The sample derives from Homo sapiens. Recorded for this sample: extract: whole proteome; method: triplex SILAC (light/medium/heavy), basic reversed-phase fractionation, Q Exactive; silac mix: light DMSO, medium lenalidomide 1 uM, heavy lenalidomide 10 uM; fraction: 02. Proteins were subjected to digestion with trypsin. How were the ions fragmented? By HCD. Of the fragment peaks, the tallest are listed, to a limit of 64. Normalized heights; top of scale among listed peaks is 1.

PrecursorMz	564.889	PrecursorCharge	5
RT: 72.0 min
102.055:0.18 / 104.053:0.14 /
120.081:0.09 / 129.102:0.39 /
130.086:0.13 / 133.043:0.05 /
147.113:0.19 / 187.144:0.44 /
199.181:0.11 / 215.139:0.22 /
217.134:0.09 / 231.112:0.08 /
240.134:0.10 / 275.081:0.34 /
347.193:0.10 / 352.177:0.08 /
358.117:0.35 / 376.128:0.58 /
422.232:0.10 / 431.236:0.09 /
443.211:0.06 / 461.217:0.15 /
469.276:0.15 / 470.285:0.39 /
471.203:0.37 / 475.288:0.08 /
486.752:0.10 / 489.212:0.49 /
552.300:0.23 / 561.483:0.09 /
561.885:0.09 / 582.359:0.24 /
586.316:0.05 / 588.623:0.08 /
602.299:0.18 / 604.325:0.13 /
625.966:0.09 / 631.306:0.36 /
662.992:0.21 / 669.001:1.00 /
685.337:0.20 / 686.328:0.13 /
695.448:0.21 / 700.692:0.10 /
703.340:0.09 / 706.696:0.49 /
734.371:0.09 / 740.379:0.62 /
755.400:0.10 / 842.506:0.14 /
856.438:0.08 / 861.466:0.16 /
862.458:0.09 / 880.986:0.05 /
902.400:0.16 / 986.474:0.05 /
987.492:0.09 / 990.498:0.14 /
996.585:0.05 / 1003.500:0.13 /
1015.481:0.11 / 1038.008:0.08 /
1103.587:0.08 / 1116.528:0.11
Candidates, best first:
* C[Carbamidomethyl]NTLITLIERENMELEEKEKAEK, confident
Modified residues: carbamidomethylation on C1
Formula: C118H202N32O43S2
Monoisotopic mass: 2819.4045 Da
Bonds covered: 14 of 22
Species: Homo sapiens
Identified fragments:
102.055:0.18 (Imm-E) / 104.053:0.14 (Imm-M) /
120.081:0.09 (?) / 129.102:0.39 (y1-H2O+) /
130.086:0.13 (y1-NH3+) / 133.043:0.05 (a1+) /
147.113:0.19 (y1+) / 187.144:0.44 (internal-TL-CO) /
199.181:0.11 (?) / 215.139:0.22 (internal-TL) /
217.134:0.09 (?) / 231.112:0.08 (?) /
240.134:0.10 (?) / 275.081:0.34 (b2+) /
347.193:0.10 (y3+) / 352.177:0.08 (?) /
358.117:0.35 (b3-H2O+) / 376.128:0.58 (b3+) /
422.232:0.10 (y7-H2O++) / 431.236:0.09 (y7++) /
443.211:0.06 (?) / 461.217:0.15 (a4+) /
469.276:0.15 (?) / 470.285:0.39 (?) /
471.203:0.37 (b4-H2O+) / 475.288:0.08 (y4+) /
486.752:0.10 (y8-H2O++) / 489.212:0.49 (b4+) /
552.300:0.23 (y9++) / 561.483:0.09 (precursor-NH3^5) /
561.885:0.09 (?) / 582.359:0.24 (?) /
586.316:0.05 (y5-H2O+) / 588.623:0.08 (?) /
602.299:0.18 (b5+) / 604.325:0.13 (y5+) /
625.966:0.09 (?) / 631.306:0.36 (y15+++) /
662.992:0.21 (?) / 669.001:1.00 (y16+++) /
685.337:0.20 (b6-H2O+) / 686.328:0.13 (?) /
695.448:0.21 (?) / 700.692:0.10 (?) /
703.340:0.09 (b6+) / 706.696:0.49 (y17+++) /
734.371:0.09 (?) / 740.379:0.62 (y18+++) /
755.400:0.10 (?) / 842.506:0.14 (?) /
856.438:0.08 (?) / 861.466:0.16 (y7+) /
862.458:0.09 (?) / 880.986:0.05 (?) /
902.400:0.16 (?) / 986.474:0.05 (?) /
987.492:0.09 (?) / 990.498:0.14 (y8+) /
996.585:0.05 (?) / 1003.500:0.13 (?) /
1015.481:0.11 (?) / 1038.008:0.08 (?) /
1103.587:0.08 (y9+) / 1116.528:0.11 (?)